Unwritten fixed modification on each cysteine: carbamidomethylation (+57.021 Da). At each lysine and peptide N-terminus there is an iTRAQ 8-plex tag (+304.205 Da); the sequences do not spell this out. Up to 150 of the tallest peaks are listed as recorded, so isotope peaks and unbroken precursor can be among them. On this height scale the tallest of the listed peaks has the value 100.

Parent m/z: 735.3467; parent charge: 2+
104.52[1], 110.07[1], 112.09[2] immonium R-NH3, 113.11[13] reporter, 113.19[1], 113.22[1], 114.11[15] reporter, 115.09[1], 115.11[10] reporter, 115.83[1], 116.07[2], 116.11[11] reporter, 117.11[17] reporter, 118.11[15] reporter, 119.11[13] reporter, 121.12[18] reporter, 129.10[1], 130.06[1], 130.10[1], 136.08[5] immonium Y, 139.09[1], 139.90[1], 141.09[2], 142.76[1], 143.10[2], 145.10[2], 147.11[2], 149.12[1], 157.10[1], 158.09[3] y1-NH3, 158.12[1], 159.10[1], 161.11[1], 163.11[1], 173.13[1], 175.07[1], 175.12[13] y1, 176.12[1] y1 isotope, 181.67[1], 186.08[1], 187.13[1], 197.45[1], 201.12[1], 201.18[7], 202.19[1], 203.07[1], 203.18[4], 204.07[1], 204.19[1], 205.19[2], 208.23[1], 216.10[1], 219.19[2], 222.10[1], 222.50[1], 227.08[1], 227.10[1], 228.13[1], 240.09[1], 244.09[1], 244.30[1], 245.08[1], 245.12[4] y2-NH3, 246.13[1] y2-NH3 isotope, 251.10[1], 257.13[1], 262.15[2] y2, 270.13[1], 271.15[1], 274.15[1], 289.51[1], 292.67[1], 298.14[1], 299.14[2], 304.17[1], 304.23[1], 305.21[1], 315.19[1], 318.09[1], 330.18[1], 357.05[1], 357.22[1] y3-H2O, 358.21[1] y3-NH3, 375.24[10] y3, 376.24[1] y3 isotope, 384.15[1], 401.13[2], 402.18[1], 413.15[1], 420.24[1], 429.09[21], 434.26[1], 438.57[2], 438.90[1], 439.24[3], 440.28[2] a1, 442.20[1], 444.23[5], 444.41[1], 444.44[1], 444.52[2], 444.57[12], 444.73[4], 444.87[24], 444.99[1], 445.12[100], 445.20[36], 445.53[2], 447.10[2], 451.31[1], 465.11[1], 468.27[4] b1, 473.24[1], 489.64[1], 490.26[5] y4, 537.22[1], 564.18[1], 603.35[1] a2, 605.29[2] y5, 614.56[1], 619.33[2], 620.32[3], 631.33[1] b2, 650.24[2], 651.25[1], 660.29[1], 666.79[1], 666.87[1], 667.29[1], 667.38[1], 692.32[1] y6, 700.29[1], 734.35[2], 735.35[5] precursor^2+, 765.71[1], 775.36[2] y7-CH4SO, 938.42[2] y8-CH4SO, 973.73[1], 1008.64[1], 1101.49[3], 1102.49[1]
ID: YYM[Oxidation]SDDISR, 0.99
Precursor neutral mass: 1468.679 Da

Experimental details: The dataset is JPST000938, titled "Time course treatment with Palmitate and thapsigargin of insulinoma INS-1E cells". The sample was sourced from Rattus rattus. The proteins were cleaved with trypsin. Setup: LTQ Orbitrap Velos, HCD.